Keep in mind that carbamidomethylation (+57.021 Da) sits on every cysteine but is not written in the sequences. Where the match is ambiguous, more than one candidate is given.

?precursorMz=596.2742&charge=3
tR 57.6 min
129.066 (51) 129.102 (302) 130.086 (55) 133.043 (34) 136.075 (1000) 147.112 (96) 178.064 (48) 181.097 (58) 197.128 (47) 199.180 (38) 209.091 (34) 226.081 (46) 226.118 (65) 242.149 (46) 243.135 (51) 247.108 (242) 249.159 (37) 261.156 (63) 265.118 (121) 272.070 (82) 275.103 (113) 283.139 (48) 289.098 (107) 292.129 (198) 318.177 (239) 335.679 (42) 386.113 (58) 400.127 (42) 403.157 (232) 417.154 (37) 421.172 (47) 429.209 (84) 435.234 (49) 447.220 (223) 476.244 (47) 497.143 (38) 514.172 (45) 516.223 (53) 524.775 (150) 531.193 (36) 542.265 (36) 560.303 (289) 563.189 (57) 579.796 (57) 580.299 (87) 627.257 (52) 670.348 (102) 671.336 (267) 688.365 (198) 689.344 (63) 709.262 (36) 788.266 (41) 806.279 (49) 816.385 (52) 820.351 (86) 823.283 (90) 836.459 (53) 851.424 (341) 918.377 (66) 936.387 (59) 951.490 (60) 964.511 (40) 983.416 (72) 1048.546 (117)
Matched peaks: 136.075 immonium Y, 851.424 y(7), 129.102 y(1)-H2O, 560.303 y(5), 671.336 y(6)-NH3, 318.177 y(3), 403.157 b(3)-H2O, 447.220 y(4), 292.129 int(YQ), 688.365 y(6), 265.118 a(2), 275.103 b(2)-H2O, 289.098 int(QC), 670.348 y(6)-H2O, 147.112 y(1), 429.209 y(4)-H2O, 918.377 b(7)-H2O, 261.156 y(2), 936.387 b(7), 563.189 b(4)-H2O, 130.086 y(1)-NH3, 516.223 int(CQNL), 243.135 int(LE), 806.279 b(6)-NH3, 421.172 b(3), 242.149 int(QL), 335.679 y(6)-H2O(2+), 964.511 y(8), 417.154 int(QCQ), 709.262 b(5), 133.043 immonium C(cam)
Shortlist:
1. EYQCQNLYQLEGNK, 0.99
Mods: only the fixed ones | Calculated monoisotopic mass: 1785.7992 Da | Matched intensity: 69% | Cleavages seen: 10 of 13

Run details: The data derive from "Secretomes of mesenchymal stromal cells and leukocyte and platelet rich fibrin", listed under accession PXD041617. The biological source of the sample is Homo sapiens. Recorded for this sample: material: L-PRF conditioned medium; extract: conditioned medium, 3 kDa ultrafiltration. Protease used: trypsin. Fragment spectra were generated by HCD and measured on LTQ Orbitrap Elite.